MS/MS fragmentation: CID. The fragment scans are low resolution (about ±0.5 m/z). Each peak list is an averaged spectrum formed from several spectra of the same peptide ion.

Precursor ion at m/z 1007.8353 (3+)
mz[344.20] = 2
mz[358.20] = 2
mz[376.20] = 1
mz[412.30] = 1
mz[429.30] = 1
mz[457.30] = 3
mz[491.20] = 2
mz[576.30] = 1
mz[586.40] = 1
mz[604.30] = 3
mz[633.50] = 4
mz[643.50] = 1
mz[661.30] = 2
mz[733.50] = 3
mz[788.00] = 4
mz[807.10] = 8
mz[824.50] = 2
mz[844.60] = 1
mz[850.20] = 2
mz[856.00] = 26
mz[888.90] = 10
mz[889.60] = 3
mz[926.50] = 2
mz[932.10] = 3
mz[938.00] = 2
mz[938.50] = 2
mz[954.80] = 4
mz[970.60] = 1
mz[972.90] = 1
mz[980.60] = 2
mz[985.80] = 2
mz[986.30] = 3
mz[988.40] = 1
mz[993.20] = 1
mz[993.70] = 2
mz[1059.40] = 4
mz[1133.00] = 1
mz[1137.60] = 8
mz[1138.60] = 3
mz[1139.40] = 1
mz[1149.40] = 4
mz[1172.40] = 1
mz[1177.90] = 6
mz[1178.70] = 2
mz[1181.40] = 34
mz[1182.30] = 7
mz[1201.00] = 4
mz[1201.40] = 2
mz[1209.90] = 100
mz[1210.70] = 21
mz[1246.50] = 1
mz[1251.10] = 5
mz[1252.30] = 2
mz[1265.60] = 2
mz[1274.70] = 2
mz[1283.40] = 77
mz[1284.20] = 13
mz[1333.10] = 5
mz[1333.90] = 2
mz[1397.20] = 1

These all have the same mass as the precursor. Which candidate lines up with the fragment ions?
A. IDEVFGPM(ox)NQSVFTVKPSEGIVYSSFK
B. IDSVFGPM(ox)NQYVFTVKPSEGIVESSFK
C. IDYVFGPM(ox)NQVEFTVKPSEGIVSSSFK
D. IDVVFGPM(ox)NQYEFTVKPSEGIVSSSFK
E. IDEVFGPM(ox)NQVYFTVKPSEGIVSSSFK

IDEVFGPM(ox)NQVYFTVKPSEGIVSSSFK, labeled E. Matching b and y ions: 14 for A, 2 for B, 10 for C, 8 for D and 21 for E.

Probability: 99%
Assigned peaks: [(1137.60, "y11"), (733.50, "y14^2+"), (1059.40, "y19^2+"), (1181.40, "y21^2+"), (788.00, "y21^3+"), (1209.90, "y22^2+"), (1283.40, "y23^2+"), (856.00, "y23^3+"), (932.10, "y25^3+"), (457.30, "b4"), (604.30, "b5"), (888.90, "y16^2+ or y24^3+"), (1138.60, "y11 iso1")]